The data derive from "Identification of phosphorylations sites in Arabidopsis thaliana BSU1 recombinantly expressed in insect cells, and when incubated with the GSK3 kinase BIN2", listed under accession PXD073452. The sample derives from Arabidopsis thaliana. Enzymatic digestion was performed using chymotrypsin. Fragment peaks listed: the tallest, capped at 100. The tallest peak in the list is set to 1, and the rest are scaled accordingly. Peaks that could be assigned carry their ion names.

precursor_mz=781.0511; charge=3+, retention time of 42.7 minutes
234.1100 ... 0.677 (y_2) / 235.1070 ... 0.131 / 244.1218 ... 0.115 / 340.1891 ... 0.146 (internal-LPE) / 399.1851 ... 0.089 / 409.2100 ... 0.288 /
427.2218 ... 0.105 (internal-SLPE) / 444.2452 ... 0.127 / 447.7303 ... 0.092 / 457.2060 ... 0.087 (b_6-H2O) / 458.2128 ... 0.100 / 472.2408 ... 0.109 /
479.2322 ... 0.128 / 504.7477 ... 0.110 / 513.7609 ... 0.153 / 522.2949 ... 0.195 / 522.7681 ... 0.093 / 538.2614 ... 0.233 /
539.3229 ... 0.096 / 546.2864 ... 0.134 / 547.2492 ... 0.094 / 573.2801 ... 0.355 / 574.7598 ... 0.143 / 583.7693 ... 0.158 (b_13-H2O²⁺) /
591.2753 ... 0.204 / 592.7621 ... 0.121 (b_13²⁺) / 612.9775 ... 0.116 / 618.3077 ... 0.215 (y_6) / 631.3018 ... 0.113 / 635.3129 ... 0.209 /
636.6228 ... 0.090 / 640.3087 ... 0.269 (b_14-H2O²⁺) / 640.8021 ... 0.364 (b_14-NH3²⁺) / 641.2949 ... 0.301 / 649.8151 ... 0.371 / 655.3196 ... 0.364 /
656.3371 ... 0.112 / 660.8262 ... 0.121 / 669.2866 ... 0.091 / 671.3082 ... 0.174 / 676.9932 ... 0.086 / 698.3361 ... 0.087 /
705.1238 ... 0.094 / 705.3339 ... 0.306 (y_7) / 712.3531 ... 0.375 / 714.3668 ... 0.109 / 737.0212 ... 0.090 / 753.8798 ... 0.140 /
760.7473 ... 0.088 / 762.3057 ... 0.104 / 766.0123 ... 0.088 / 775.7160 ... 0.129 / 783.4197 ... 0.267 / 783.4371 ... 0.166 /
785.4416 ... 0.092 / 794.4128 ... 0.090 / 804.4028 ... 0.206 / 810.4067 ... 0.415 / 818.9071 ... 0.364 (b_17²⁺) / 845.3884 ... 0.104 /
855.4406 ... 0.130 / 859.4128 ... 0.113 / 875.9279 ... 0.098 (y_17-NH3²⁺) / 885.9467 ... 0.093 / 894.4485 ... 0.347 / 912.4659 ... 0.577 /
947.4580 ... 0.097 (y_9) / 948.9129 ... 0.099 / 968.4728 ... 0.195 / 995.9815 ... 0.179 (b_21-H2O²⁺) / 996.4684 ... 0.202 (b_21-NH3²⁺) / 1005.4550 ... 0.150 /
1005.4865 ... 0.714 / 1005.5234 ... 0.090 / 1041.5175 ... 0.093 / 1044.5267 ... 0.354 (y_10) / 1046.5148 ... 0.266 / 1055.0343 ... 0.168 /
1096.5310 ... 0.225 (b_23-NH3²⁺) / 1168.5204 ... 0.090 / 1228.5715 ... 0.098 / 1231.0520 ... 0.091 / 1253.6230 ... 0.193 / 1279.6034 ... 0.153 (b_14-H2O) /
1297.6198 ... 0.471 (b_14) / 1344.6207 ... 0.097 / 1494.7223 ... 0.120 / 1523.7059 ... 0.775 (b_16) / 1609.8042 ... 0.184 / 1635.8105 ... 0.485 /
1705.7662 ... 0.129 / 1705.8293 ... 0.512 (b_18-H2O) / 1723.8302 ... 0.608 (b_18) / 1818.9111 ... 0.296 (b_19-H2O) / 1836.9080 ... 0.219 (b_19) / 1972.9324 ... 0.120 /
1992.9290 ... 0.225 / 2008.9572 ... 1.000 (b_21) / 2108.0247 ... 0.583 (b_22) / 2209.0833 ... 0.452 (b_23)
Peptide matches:
1. GGSTTAVANHNSSLPEISLDGVTN	good
Calculated mass: 2340.1193 Da
Explained intensity: 42%
Bond coverage: 10 of 23
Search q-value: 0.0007
Stretches of unproven order: G1-S13, D20-G21